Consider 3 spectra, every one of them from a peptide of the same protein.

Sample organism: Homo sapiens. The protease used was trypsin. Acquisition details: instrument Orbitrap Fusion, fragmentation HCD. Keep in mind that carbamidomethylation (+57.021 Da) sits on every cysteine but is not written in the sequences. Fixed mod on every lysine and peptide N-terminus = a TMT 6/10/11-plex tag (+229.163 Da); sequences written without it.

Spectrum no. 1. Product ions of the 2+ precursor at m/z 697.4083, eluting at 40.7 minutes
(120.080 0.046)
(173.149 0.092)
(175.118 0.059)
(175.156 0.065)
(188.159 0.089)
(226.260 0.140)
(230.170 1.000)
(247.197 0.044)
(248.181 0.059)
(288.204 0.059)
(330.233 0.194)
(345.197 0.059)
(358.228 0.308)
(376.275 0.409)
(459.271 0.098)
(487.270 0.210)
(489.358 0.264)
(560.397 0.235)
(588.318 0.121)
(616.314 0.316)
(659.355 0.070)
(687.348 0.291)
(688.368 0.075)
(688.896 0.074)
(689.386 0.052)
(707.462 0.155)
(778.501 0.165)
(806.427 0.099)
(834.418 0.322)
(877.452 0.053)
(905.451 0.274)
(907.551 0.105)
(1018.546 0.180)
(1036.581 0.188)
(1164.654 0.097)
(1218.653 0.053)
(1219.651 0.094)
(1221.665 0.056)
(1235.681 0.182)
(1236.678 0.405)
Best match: QEEAFALK
ID confidence: secure, 99%
What each peak is: 376.275 y1, 489.358 y2, 560.397 y3, 707.462 y4, 778.501 y5, 907.551 y6, 1036.581 y7, 358.228 b1, 487.270 b2, 616.314 b3, 687.348 b4, 834.418 b5, 905.451 b6, 1018.546 b7, 330.233 a1, 459.271 a2, 588.318 a3, 659.355 a4, 806.427 a5, 688.896 parent-NH3++, 120.080 Imm-F, 230.170 intact tag

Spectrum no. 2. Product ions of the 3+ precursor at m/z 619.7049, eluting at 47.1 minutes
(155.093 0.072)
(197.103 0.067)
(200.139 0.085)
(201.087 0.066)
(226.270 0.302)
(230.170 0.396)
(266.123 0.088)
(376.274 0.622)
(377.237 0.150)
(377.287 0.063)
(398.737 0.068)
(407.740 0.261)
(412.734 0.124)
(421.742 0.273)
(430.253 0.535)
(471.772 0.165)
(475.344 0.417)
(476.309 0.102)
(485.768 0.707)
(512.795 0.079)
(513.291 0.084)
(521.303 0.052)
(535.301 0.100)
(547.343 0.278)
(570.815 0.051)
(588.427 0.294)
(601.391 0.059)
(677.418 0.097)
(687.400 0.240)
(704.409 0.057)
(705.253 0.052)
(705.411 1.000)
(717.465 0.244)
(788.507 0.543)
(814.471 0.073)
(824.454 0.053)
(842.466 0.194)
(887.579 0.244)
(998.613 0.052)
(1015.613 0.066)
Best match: FVAASHQVAELVK
ID confidence: secure, 99%
What each peak is: 376.274 y1, 475.344 y2, 588.427 y3, 717.465 y4, 788.507 y5, 887.579 y6, 377.237 b1, 476.309 b2, 547.343 b3, 705.411 b5, 842.466 b6, 421.742 b6++, 485.768 b7++, 535.301 b8++, 570.815 b9++, 998.613 y7-NH3, 687.400 b5-H2O, 824.454 b6-H2O, 412.734 b6-H2O++, 677.418 a5, 814.471 a6, 201.087 AE internal, 266.123 HQ internal, 230.170 intact tag

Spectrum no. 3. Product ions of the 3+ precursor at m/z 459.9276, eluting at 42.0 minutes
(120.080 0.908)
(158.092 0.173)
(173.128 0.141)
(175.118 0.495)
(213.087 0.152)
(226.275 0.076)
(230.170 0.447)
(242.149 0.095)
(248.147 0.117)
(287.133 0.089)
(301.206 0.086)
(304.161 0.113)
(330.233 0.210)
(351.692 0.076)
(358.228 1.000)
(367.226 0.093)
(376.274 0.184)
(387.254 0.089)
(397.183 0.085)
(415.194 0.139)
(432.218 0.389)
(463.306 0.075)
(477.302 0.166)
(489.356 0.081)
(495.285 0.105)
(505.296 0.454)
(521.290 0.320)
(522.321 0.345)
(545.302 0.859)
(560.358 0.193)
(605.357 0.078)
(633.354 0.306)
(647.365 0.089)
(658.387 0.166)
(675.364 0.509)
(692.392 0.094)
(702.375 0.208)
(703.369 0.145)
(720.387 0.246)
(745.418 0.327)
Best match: QFQSILQER
ID confidence: secure, 99%
What each peak is: 175.118 y1, 304.161 y2, 432.218 y3, 545.302 y4, 658.387 y5, 745.418 y6, 358.228 b1, 505.296 b2, 633.354 b3, 720.387 b4, 158.092 y1-NH3, 287.133 y2-NH3, 415.194 y3-NH3, 702.375 b4-H2O, 330.233 a1, 477.302 a2, 605.357 a3, 692.392 a4, 242.149 LQ internal, 120.080 Imm-F, 230.170 intact tag

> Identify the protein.
Putative ATP-dependent RNA helicase DHX57 (DHX57, Q6P158).

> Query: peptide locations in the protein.
QEEAFALK (249-256), QFQSILQER (533-541), FVAASHQVAELVK (1333-1345).

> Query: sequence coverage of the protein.
Sequence coverage: 30/1386 residues, 2%.